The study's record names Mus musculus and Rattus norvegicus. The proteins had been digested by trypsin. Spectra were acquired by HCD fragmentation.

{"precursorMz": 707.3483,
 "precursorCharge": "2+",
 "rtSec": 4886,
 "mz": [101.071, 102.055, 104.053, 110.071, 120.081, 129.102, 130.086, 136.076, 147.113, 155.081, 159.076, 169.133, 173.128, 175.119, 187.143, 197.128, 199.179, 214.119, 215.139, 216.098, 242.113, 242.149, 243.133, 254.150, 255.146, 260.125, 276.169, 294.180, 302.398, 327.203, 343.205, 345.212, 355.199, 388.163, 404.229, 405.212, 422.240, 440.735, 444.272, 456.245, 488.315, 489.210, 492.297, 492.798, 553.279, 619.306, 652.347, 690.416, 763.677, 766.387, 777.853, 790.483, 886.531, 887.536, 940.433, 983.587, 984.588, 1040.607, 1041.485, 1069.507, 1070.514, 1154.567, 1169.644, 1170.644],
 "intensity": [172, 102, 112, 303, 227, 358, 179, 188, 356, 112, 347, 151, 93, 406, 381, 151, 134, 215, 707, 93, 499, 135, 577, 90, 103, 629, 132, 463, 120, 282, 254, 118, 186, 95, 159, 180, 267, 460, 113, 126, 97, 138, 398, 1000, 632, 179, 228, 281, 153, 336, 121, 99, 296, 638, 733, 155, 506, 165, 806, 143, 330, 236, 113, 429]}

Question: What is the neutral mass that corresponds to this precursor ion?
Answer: 1412.682 Da = 2 × (m/z − 1.00728).

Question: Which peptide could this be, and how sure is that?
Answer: TGTLTC(pam)NVMQFK (90%)

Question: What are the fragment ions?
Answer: 101.071 (Imm-Q); 104.053 (Imm-M); 120.081 (Imm-F); 129.102 (y1-H2O); 130.086 (y1-NH3); 147.113 (y1); 159.076 (b2); 242.113 (b3-H2O); 260.125 (b3); 276.169 (y2-H2O); 294.180 (y2); 355.199 (b4-H2O); 388.163 (C(pam)NV internal); 404.229 (y3-H2O); 405.212 (y3-NH3); 422.240 (y3); 456.245 (b5-H2O); 489.210 (TC(pam)NV internal); 553.279 (y4); 619.306 (y10-H2O++); 652.347 (y5); 766.387 (y6); 940.433 (y7); 1041.485 (y8); 1154.567 (y9)

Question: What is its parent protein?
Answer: Phospholipid-transporting ATPase IA (Atp8a1, P70704, Mus musculus), residues 411 to 422; number of other genes with the same peptide: 1.

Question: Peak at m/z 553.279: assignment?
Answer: The signal at m/z 553.279 corresponds to y4, namely the last 4 residues (MQFK), charge 1+.

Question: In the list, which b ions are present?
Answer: b2 and b3.